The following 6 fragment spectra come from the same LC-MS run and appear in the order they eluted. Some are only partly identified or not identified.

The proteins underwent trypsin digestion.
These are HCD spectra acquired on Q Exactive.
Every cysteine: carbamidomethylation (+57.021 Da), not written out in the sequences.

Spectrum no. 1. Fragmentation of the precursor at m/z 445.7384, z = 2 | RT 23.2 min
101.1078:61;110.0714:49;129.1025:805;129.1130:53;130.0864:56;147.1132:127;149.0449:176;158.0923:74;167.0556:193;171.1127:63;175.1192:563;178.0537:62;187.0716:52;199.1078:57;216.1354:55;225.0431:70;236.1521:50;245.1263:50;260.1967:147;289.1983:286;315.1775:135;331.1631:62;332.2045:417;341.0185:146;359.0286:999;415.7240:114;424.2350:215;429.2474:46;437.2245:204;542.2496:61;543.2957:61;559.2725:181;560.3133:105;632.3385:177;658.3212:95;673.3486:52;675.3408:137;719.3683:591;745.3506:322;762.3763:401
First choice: KSDIDR[Deamidated]R - 90%
Monoisotopic mass: 889.4617 Da
Peaks accounted for: 101.1078 is a1, 129.1130 is immonium R, 158.0923 is y1-NH3, 175.1192 is y1, 199.1078 is b2-NH3, 216.1354 is b2, 315.1775 is y2-NH3, 331.1631 is b3, 332.2045 is y2, 437.2245 is parent-NH3²⁺, 542.2496 is b5-NH3, 543.2957 is y4-NH3, 559.2725 is b5, 560.3133 is y4, 658.3212 is y5-NH3, 675.3408 is y5, 745.3506 is y6-NH3, 762.3763 is y6

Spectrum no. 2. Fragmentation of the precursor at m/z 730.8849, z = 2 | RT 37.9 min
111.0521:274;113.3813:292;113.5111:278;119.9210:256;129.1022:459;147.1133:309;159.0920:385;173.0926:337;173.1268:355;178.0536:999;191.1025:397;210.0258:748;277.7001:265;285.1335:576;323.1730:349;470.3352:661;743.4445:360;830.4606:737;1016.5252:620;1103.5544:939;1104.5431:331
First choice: RSLSGESSGEPLIK picked at isotope +1 - 85%
Monoisotopic mass: 1458.7678 Da
Peaks accounted for: 129.1022 is y1-H2O, 147.1133 is y1, 470.3352 is y4, 830.4606 is y8, 1016.5252 is y10, 1103.5544 is y11

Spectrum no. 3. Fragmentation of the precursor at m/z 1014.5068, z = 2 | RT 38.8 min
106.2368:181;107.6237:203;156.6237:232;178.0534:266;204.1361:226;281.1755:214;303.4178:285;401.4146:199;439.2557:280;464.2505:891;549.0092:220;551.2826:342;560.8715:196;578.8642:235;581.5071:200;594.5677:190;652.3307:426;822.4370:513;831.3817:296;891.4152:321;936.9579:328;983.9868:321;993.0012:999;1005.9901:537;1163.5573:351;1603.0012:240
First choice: LPIDEGHETGRGLTSPYGK picked at isotope +1 - 90%
Monoisotopic mass: 2026.0120 Da
Peaks accounted for: 204.1361 is y2, 439.2557 is b4, 464.2505 is y4, 551.2826 is y5, 652.3307 is y6, 822.4370 is y8, 891.4152 is b8

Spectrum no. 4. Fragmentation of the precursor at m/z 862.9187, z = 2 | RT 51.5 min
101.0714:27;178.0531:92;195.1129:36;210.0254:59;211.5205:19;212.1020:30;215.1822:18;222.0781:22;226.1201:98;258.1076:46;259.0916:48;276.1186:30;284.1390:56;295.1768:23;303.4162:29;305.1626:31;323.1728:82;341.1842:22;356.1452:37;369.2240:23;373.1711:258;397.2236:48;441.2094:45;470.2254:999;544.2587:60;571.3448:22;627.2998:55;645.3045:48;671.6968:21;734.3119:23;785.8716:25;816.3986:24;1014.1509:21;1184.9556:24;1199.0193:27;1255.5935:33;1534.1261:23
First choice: VAPWIM[Oxidation]TPNTQPPQE - 60%
Peaks accounted for: 101.0714 is immonium Q, 195.1129 is int(PP), 212.1020 is int(PN), 226.1201 is int(QP), 258.1076 is y2-H2O, 259.0916 is y2-NH3, 276.1186 is y2, 284.1390 is int(PW), 323.1728 is int(QPP), 356.1452 is y3-NH3, 373.1711 is y3, 397.2236 is int(PWI), 441.2094 is int(PNTQ), 470.2254 is y4, 544.2587 is int(PWIM[Oxidation]), 645.3045 is int(PWIM[Oxidation]T), 1255.5935 is b11

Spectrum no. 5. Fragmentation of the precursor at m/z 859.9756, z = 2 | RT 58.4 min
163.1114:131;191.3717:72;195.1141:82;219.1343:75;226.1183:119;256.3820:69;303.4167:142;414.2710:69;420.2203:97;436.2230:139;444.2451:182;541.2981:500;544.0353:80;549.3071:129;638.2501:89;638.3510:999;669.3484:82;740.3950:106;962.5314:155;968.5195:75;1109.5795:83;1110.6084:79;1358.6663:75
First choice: LDAGGLAAARALPPPQSL picked at isotope +1 - 85%
Monoisotopic mass: 1716.9523 Da
Peaks accounted for: 195.1141 is int(PP), 219.1343 is y2, 226.1183 is int(PQ), 444.2451 is y4, 541.2981 is y5, 638.3510 is y6, 740.3950 is b9

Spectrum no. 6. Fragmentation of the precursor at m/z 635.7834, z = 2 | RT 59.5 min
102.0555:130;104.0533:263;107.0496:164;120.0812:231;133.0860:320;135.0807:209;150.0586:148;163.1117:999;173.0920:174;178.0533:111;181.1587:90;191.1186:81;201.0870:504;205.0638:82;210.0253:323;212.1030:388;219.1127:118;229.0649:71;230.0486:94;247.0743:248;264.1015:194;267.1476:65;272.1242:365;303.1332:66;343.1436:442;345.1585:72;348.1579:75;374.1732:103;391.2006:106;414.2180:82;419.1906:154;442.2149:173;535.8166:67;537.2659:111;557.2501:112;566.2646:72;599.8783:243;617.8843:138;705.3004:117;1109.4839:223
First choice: AEAFFPNMVNM - 99%
Monoisotopic mass: 1269.5522 Da
Specificity: one end was not made by the enzyme
Peaks accounted for: 102.0555 is immonium E, 104.0533 is immonium M, 120.0812 is immonium F, 150.0586 is y1, 173.0920 is a2, 201.0870 is b2, 247.0743 is y2-NH3, 264.1015 is y2, 272.1242 is b3, 343.1436 is int(PNM), 345.1585 is y3-H2O, 348.1579 is int(EAF), 391.2006 is a4, 419.1906 is b4, 442.2149 is int(PNMV), 566.2646 is b5, 705.3004 is y6